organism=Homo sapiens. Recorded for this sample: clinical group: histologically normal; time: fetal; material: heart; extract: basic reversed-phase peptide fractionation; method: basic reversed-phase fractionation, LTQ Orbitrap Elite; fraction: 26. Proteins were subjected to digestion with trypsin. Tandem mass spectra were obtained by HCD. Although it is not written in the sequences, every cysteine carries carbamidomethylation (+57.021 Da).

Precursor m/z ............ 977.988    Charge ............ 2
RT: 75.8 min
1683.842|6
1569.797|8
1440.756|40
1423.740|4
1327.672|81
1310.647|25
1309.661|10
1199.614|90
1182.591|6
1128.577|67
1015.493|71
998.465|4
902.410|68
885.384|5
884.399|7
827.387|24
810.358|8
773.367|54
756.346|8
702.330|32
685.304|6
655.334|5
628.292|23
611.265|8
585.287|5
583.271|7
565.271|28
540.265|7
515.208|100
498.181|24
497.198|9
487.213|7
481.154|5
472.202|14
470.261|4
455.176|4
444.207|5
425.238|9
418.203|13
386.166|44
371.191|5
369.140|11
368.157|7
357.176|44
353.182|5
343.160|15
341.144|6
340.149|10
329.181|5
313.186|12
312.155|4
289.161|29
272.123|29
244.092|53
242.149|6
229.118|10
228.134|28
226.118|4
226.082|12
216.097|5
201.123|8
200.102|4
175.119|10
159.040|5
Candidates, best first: {"[+43.0058]-DLNELQALIEAHFENR": "almost certain, 99%"}
Chemical formula: C84H131N25O29
Theoretical neutral mass: 1953.9545 Da
Matched intensity: 91%
Source protein: Troponin T, cardiac muscle (TNNT2, P45379)
Taxon: Homo sapiens
Measured neutral mass: 1953.961 Da
Explained peaks: b1 = 159.04 | y1 = 175.12 | internal-QA = 200.10 | internal-NE-CO = 216.10 | internal-NE-H2O = 226.08 | internal-LN = 228.13 | internal-LQ = 242.15 | internal-NE = 244.09 | b2 = 272.12 | y2 = 289.16 | internal-LQA = 313.19 | internal-ELQ-H2O = 353.18 | internal-LNE = 357.18 | b3-H2O = 368.16 | b3-NH3 = 369.14 | internal-ELQ = 371.19 | b3 = 386.17 | y3 = 418.20 | internal-LNEL = 470.26 | a4 = 487.21 | b4-H2O = 497.20 | b4-NH3 = 498.18 | b4 = 515.21 | y4 = 565.27 | b5-NH3 = 611.27 | b5 = 628.29 | y11-H2O^2 = 655.33 | y5-NH3 = 685.30 | y5 = 702.33 | b6 = 756.35 | y6 = 773.37 | b7-NH3 = 810.36 | b7 = 827.39 | y7-H2O = 884.40 | y7-NH3 = 885.38 | y7 = 902.41 | y8-NH3 = 998.47 | y8 = 1015.49 | y9 = 1128.58 | b10 = 1182.59 | y10 = 1199.61 | y11-H2O = 1309.66 | y11-NH3 = 1310.65 | y11 = 1327.67 | y12-NH3 = 1423.74 | y12 = 1440.76 | y13 = 1569.80 | y14 = 1683.84